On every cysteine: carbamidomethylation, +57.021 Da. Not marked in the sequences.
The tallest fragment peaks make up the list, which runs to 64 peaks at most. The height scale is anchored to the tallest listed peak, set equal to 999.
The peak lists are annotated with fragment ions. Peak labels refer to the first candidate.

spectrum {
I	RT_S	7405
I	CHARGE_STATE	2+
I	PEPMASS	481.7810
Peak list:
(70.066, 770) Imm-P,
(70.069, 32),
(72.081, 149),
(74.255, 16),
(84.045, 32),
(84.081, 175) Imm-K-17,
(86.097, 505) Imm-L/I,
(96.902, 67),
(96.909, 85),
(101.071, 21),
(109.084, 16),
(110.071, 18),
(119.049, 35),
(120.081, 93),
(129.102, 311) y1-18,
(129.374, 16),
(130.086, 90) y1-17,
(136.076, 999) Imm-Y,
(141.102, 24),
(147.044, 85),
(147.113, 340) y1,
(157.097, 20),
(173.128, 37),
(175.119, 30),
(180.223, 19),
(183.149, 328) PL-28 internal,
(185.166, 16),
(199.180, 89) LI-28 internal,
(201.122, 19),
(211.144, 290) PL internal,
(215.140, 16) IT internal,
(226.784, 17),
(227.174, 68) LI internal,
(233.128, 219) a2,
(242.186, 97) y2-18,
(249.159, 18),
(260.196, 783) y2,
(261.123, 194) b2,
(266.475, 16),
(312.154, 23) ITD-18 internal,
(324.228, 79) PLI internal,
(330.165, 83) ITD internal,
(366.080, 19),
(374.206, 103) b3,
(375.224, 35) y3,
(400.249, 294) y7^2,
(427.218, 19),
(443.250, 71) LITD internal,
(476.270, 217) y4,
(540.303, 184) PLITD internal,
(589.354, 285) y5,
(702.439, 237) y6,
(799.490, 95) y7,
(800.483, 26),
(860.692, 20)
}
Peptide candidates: {"YPLITDLK": "99%"}
PTMs: none
Molecular formula: C46H75N9O13
Calculated mass: 961.5484 Da
Mass error: -1.0 ppm
Explained intensity: 88%
Bond coverage: 7 of 7
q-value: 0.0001
Order taken from the database: none

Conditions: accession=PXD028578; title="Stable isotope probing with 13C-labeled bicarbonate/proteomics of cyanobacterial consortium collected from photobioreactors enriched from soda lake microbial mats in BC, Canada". Stable isotope probing with 13C-bicarbonate combined with metaproteomics was used to follow carbon transfer from the cyanobacterium Candidatus Phormidium alkaliphilum to heterotrophic members of an alkaliphilic soda-lake consortium. Cultures from a stirred photobioreactor received 2% 13C bicarbonate under a 16:8 h light:dark cycle. Samples were taken initially and at the end of each day and night over two days. Sample conditions: organism: cyanobacterial consortium (Candidatus Phormidium alkaliphilum with heterotrophic bacteria); material: cell pellet; treatment: 13C-bicarbonate (2% 13C); setting: stirred photobioreactor, 16:8 h light:dark. Enzymatic digestion was performed using trypsin. Fragmentation by HCD; spectra measured on Q Exactive.